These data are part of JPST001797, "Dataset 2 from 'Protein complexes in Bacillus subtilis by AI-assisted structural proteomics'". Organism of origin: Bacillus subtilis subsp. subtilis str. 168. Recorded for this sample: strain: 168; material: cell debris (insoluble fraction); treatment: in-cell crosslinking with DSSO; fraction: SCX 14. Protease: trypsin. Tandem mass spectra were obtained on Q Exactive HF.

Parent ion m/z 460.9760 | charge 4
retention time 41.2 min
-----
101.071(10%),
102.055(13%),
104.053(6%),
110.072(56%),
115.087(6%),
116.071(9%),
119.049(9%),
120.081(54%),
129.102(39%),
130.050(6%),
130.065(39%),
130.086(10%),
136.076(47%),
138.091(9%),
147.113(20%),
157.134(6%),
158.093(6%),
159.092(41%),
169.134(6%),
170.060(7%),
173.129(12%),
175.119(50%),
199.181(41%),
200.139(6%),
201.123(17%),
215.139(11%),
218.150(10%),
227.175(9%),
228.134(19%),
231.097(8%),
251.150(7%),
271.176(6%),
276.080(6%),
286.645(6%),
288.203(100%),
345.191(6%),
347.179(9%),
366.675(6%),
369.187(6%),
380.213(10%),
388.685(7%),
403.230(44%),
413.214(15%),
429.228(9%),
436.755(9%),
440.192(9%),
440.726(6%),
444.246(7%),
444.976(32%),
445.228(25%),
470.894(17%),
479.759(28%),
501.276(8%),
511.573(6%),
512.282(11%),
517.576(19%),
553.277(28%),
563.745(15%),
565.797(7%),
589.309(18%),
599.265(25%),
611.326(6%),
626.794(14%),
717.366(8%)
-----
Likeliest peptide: LLHTDHIQM(+15.99)M(+15.99)WDLR (secure, 99%)
Modified residues: oxidation on M9 and oxidation on M10 | Calculated mass: 1839.8760 Da | Matched intensity: 48% | Bonds covered: 8 of 13 | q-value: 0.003 | Source protein: 5-amino-6-(5-phospho-D-ribitylamino)uracil phosphatase YcsE (ycsE, P42962) | Taxon: Bacillus subtilis | Observed mass: 1839.875 Da | Order not fixed by the main ion series: H3-H6, I7-Q8
Labelled peaks: 175.119 is y1, 288.203 is y2, 403.230 is y3, 589.309 is y4, 227.175 is b2, 717.366 is b6, 479.759 is b8^2, 553.277 is b9^2, 369.187 is b9^3, 626.794 is b10^2, 158.093 is y1-NH3, 271.176 is y2-NH3, 286.645 is y4-NH3^2, 199.181 is a2, 444.976 is parent-CH4SO^4, 251.150 is internal LH, 101.071 is imm Q, 104.053 is imm M, 110.072 is imm H, 159.092 is imm W, 445.228 is parent-CH4SO^4 13C